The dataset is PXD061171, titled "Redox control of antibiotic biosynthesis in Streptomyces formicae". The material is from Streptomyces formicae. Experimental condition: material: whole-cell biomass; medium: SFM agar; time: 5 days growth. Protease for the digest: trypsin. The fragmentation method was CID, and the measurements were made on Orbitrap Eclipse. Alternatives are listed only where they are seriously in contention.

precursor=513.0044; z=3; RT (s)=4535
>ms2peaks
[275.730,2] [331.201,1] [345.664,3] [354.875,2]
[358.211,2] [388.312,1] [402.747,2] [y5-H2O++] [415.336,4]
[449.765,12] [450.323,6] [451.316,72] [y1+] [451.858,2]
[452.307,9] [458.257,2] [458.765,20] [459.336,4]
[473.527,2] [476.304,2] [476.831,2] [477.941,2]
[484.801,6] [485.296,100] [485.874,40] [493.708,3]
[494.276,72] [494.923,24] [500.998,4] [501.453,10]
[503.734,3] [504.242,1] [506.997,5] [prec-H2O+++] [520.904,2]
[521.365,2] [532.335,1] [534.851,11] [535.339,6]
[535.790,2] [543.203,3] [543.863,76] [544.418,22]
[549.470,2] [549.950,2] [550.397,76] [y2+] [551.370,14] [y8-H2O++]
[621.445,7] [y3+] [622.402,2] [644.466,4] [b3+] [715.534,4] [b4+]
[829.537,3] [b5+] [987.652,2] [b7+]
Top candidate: [TMTpro]-LLLANSAVK[TMTpro]
How sure: 99%
Chemical formula: C58[13C]14H127N13[15N]4O18
Calculated mass: 1535.9896 Da
Error: +1.1 ppm
Matched intensity: 29%
Cleavages seen: 6 of 8
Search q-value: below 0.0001
Observed mass: 1535.991 Da
Residues the ladder does not order: L1-L3